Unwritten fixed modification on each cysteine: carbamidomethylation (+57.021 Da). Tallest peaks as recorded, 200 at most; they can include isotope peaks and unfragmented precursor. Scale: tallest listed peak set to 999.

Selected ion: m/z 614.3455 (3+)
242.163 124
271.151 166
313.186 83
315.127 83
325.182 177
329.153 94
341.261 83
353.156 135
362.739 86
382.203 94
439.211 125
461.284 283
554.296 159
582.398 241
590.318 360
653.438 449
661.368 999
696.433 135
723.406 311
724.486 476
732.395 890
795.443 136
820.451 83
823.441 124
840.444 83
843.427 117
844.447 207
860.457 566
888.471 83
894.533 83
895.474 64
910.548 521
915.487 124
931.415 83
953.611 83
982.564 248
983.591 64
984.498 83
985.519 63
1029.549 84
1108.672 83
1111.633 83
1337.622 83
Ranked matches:
1. KLVLQAAADAQAAEVAGSK (strong, 90%)
Matched intensity: 60%
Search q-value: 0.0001
Neutral mass: 1840.015 Da
Residues whose order the peaks leave open: K1-V3, L4-Q5, A8-D9, V15-K19
Assigned peaks: 341.26 is b3, 362.74 is b7(2+), 461.28 is y5, 582.40 is b5, 590.32 is y6, 653.44 is b6, 661.37 is y7, 724.49 is b7, 732.40 is y8, 795.44 is b17-H2O(2+), 843.43 is y9-NH3, 860.46 is y9, 910.55 is b9

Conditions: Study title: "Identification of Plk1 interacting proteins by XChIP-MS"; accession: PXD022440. The sample is from Xenopus laevis. Sample conditions: material: chromatin immunoprecipitate from sperm nuclei replicated in egg extract; extract: formaldehyde cross-linked chromatin immunoprecipitation, in-gel tryptic digest. The digestion used trypsin. The peptides were measured on TripleTOF 4600.